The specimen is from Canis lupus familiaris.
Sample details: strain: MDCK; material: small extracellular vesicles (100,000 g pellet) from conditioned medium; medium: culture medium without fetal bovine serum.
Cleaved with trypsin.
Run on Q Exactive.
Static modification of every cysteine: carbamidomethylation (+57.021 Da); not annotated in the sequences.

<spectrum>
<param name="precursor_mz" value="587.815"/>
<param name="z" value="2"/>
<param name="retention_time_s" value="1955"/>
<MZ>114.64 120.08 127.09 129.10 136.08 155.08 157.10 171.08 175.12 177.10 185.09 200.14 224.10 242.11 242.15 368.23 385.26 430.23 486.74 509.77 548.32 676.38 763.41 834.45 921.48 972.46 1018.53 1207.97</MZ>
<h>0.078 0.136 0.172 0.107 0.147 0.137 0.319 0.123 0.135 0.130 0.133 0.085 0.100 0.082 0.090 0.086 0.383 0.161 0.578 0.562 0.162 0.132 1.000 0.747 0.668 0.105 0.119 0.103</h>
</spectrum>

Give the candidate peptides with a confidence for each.
1. VGPSASQYPLR (99%)

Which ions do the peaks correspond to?
GP-CO internal 127.09, a2 129.10, imm. Y 136.08, GP internal 155.08, b2 157.10, y1 175.12, PS internal 185.09, GPS-H2O internal 224.10, GPS internal 242.11, y3-NH3 368.23, y3 385.26, y9++ 509.77, y4 548.32, y5 676.38, y6 763.41, y7 834.45, y8 921.48, y9 1018.53

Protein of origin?
Fibronectin (FN1, Q28275), residues 1008 to 1018 (not unique: other genes encoding it, 1).